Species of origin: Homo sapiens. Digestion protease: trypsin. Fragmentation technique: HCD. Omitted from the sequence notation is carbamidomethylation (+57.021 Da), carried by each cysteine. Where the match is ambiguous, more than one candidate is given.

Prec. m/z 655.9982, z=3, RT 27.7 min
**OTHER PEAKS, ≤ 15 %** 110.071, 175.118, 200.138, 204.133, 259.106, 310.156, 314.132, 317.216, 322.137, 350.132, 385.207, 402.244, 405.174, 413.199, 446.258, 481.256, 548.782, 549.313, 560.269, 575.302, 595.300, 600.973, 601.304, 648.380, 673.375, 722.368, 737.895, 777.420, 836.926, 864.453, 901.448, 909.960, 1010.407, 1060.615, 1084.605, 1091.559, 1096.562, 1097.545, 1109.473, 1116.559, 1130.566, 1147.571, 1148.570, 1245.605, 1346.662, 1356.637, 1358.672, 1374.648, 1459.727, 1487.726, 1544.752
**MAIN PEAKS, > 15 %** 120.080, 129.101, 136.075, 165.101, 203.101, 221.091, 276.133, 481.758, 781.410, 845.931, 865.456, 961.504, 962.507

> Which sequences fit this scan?
1) FQESEERPKLFEELGK 99%

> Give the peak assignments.
ion	m/z
immonium F	120.080
y14++	845.931
y1-H2O+	129.101
b2+	276.133
y13++	781.410
y2+	204.133
y14-H2O++	836.926
b2-NH3+	259.106
y3+	317.216
y15++	909.960
y11++	673.375
y6+	722.368
y4+	446.258
y5+	575.302
y12++	737.895
b3+	405.174

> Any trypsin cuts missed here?
It contains 1, located after K9.

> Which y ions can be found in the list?
y2, y3, y4, y5, y6, y11, y12, y13, y14 and y15.